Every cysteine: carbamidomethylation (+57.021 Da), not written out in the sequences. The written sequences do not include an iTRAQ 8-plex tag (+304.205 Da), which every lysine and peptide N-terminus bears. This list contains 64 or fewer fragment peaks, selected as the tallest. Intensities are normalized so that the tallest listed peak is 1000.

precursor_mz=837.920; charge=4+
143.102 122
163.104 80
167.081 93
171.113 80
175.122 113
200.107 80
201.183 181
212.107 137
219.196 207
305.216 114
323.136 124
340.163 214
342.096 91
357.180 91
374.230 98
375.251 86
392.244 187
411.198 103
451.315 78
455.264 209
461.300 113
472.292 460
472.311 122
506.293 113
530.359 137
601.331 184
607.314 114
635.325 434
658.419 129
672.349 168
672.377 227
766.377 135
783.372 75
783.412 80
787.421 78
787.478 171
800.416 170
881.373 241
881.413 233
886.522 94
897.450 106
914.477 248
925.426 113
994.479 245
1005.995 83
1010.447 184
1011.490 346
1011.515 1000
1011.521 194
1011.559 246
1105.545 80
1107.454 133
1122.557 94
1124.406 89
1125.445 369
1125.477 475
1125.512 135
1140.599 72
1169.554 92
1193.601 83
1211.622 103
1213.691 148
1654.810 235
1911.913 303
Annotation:
m/z 175.122: y1
m/z 472.292: y4
m/z 601.331: y5
m/z 672.377: y6
m/z 800.416: y7
m/z 914.477: y8
m/z 1011.521: y9
m/z 392.244: b1
m/z 506.293: b2
m/z 635.325: b3
m/z 766.377: b4
m/z 881.413: b5
m/z 1010.447: b6
m/z 1125.477: b7
m/z 1654.810: b9
m/z 1911.913: b11
m/z 1005.995: b12++
m/z 1105.545: b14++
m/z 1169.554: b15++
m/z 455.264: y4-NH3
m/z 783.412: y7-NH3
m/z 897.450: y8-NH3
m/z 994.479: y9-NH3
m/z 1122.557: y10-NH3
m/z 1193.601: y11-NH3
m/z 1107.454: b7-H2O
m/z 340.163: int QPN
m/z 357.180: int QEV
m/z 411.198: int AQPN
m/z 530.359: int PK
m/z 658.419: int PKQ
Top candidate: SNEMDEDPKQEVQAQPNQAEPTVR [0.99]
Modifications: only the fixed ones | Elemental formula: C125[13C]14H226N40[15N]2O51S | Monoisotopic mass: 3347.6513 Da | Cleavages seen: 18 of 23 | Stretches of unproven order: P8-K9, Q10-E11, Q13-A14, P21-V23

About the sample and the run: organism=Arachis hypogaea. iTRAQ-labelled peptides pooled, fractionated by high-pH (pH 9.8) reversed-phase HPLC on a Prominence system, fractions analysed on a TripleTOF 5600. Conditions of this sample: run type: fraction series; material: shell; extract: high-pH reversed-phase peptide fraction; itraq channels: mixed treatment conditions. Cleaved with trypsin. The measurements were made on TripleTOF 5600.